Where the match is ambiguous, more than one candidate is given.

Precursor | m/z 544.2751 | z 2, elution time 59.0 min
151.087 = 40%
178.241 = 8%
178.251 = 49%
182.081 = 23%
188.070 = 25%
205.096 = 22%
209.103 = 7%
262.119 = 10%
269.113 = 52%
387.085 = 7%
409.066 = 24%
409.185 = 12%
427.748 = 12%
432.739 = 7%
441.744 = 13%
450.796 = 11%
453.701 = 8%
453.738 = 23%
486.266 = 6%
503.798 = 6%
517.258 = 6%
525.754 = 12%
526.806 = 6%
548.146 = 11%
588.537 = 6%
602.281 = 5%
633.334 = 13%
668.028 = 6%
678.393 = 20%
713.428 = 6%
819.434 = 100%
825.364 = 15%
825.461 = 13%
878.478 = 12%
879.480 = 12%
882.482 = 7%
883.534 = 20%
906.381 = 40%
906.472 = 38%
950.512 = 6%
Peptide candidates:
1. RSLEFSVSY (fairly confident)
Chemical formula: C49H74N12O16
Precursor error: +1.0 ppm
Matched intensity: 36%
Bond coverage: 4 of 8
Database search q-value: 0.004
From protein: Importin-11 (IPO11, Q9UI26)
Location: 294-302
Taxon: Homo sapiens
Residues the ladder does not order: R1-E4, S6-V7
Matched peaks:
m/z 182.08: y_1
m/z 269.11: y_2
m/z 602.28: y_5
m/z 486.27: b_4
m/z 633.33: b_5
m/z 819.43: b_7
m/z 906.47: b_8
m/z 453.74: b_8^2+
Another precursor seems to contribute: HAKVLEFGW [z=2] - y_1 205.10, b_2 209.10, y_2 262.12, y_3 409.19, b_6 678.39, b_7 825.46, y_7 878.48, b_8 882.48

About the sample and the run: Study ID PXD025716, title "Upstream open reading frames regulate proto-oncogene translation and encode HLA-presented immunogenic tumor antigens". Organism: Homo sapiens. Sample details: material: CD34-enriched hematopoietic progenitor cells from mobilized blood; clinical group: benign (no hematological malignancy); extract: HLA class I peptides (W6/32 immunoaffinity); method: nano-LC-MS/MS, Orbitrap Fusion Lumos, CID, positive. Protease: none. The technique used to fragment the peptides was CID.